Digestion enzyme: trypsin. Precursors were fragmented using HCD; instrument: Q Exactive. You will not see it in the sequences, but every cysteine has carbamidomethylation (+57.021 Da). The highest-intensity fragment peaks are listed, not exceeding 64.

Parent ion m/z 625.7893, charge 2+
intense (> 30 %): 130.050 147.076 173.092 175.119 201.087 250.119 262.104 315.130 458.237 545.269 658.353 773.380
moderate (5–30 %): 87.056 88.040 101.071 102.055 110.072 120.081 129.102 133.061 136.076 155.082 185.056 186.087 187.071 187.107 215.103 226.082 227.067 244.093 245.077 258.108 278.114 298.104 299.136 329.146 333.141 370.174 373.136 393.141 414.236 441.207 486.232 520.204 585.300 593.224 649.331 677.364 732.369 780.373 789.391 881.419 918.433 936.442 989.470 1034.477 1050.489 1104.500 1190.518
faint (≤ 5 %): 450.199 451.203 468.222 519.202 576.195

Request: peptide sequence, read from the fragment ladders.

For the precursor at m/z 625.7893 in charge state 2+, the neutral mass is 1249.564 Da.

The y series is read from the C-terminus and starts from water plus a proton (19.018):
y1 147.076: +128.058 = Q
y2 262.104: +115.028 = D
y3 333.141: +71.037 = A
y(n) 519.202: +186.061 = maybe W, or A + D, or E + G; order not shown
Step from the last y ion to MH+: 731.37 = residues left unassigned

b-ion ladder, read starting at the N-terminus, from a single proton (1.007):
b(n) 486.232: +485.225 = residues left unassigned
b(n) 585.300: +99.068 = V
b(n) 732.369: +147.069 = F
b(n) 789.391: +57.022 = G
b(n) 918.433: +129.042 = E
b(n) 989.470: +71.037 = A
b(n) 1104.500: +115.030 = D
Mass difference, last b ion to MH+ minus H2O: 128.06 = Q

Putting the steps together: {485.225}VFGEADQ. This is not a full sequence.

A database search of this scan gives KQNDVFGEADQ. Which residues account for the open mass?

The gap of 485.225 is KQND, calculated 485.223.
Peptide mass: 1249.557 Da (calculated).

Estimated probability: 98%
Ion assignments: N immonium = 87.056, D immonium = 88.040, Q immonium = 101.071, E immonium = 102.055, F immonium = 120.081, y_1-NH3 = 130.050, y_1 = 147.076, y_2-H2O = 244.093, y_2-NH3 = 245.077, int GEA = 258.108, y_2 = 262.104, y_3-H2O = 315.130, int NDV = 329.146, y_3 = 333.141, int GEAD = 373.136, b_8-NH3^2 = 451.203, b_4-H2O = 468.222, b_4 = 486.232, y_5 = 519.202, b_5 = 585.300, b_6 = 732.369, b_7 = 789.391, b_8 = 918.433, b_9 = 989.470, b_10 = 1104.500
Further peaks fit a co-eluting peptide: AENYDISPADR [z=2] - y_1 = 175.119, b_2 = 201.087, y_4 = 458.237, y_5 = 545.269, b_5 = 593.224, y_6 = 658.353, y_7 = 773.380, y_8 = 936.442, y_9 = 1050.489